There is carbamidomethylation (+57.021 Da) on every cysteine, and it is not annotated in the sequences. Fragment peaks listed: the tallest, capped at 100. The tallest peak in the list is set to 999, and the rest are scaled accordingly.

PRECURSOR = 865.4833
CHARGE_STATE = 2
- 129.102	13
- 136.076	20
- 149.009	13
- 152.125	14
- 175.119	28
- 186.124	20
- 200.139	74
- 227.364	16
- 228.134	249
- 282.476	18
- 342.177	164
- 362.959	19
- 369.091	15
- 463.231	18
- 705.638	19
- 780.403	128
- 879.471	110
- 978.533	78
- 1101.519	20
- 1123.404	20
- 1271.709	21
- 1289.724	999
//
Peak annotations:
175.12  y1 +R
780.40  y8
879.47  y9 +V
978.53  y10 +V
1289.72  y13 +PTL
228.13  b2 +NL
342.18  b3 +N
1271.71  y13-H2O
200.14  a2
136.08  imm Y
Rank 1: NLNVPTLVVGGGGYTLR
How sure: 90%
Modifications: none
Formula: C77H128N22O23
Share of listed intensity explained: 90%
Cleavages seen: 7 of 16
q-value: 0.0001
Measured neutral mass: 1728.952 Da
Residues whose order the peaks leave open: N1-L2, P5-L7, G10-L16

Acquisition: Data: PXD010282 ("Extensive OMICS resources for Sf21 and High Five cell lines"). The study's record names Spodoptera frugiperda and Trichoplusia ni. Recorded for this sample: strain: High Five; material: cells; extract: tryptic peptides, high pH reversed-phase prefractionated; method: MaxQuant Andromeda peak list, HCD FTMS. The proteins underwent trypsin digestion. Fragments with a clear isotope pattern were recalculated as singly charged ions.